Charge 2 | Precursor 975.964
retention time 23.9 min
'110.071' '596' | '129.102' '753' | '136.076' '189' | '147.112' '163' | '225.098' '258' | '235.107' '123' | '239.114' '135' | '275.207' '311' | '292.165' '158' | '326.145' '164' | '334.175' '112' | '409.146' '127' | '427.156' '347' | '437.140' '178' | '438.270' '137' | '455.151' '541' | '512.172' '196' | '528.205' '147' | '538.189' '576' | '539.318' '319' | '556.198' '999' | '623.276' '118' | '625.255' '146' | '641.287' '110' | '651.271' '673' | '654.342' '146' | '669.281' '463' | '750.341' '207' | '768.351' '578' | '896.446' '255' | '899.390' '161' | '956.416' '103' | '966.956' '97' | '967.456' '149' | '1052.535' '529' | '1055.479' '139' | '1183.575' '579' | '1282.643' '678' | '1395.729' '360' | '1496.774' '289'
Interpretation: unidentified
Measured neutral mass: 1949.913 Da

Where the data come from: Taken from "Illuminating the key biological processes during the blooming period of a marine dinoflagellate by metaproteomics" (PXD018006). The sample was prepared from Prorocentrum donghaiense. Sample conditions: material: cells (field phytoplankton); setting: coastal sea, dinoflagellate bloom area; extract: tryptic peptides, high-pH reversed-phase fraction. Digestion enzyme: trypsin. MS instrument: Q Exactive HF | fragmentation: HCD.